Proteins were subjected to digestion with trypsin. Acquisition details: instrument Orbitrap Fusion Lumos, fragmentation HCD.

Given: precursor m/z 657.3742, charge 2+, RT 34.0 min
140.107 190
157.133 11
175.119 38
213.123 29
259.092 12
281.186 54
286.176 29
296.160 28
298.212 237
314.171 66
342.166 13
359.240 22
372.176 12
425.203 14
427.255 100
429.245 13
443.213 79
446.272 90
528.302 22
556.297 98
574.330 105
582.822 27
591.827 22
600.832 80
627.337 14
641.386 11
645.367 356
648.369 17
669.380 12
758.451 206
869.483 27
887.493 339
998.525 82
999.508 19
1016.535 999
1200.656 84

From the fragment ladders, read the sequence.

In neutral form, the 2+ precursor at m/z 657.3742 has a mass of 1312.734 Da.

The y series goes from the C-terminus, and its starting value is water plus a proton (19.018):
y1 175.119: +156.101 = R
y 359.240: +184.121 = possibly A + L/I
y 446.272: +87.032 = S
y 574.330: +128.058 = Q
y 645.367: +71.037 = A
y 758.451: +113.084 = L/I
y 887.493: +129.042 = E
y 1016.535: +129.042 = E
y 1200.656: +184.121 = possibly A + L/I
From the final y ion to the full peptide (MH+): 113.09 = L/I

Take a proton (1.007) as the start and read the b series from the N-terminus:
b 298.212: +297.205 = a gap of unknown composition
b 427.255: +129.043 = E
b 556.297: +129.042 = E
b 669.380: +113.083 = L/I

Together the steps give L[184.121 Da]EELAQS[184.121 Da]R, with each open stretch written as its mass. Read L as L or I.

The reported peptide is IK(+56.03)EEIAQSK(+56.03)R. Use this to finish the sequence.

184.121 = K(+56.03) (calculated 184.121)
184.121 = K(+56.03) (calculated 184.121)
Whole peptide: calculated 1312.735 Da, measured 1312.734.

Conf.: 0.90
Ions assigned:
175.119 → y1+ +R
359.240 → y2+ +K(+56.03)
446.272 → y3+ +S
574.330 → y4+ +Q
645.367 → y5+ +A
758.451 → y6+ +I
887.493 → y7+ +E
1016.535 → y8+ +E
1200.656 → y9+ +K(+56.03)
600.832 → y9++
298.212 → b2+ +IK(+56.03)
427.255 → b3+ +E
556.297 → b4+ +E
669.380 → b5+ +I
429.245 → y3-NH3+
869.483 → y7-H2O+
998.525 → y8-H2O+
999.508 → y8-NH3+
591.827 → y9-H2O++
281.186 → b2-NH3+
528.302 → a4+
641.386 → a5+
648.369 → parent-H2O++
259.092 → internal EE
286.176 → internal K(+56.03)E-CO
296.160 → internal K(+56.03)E-H2O
314.171 → internal K(+56.03)E
372.176 → internal EEI
425.203 → internal K(+56.03)EE-H2O
443.213 → internal K(+56.03)EE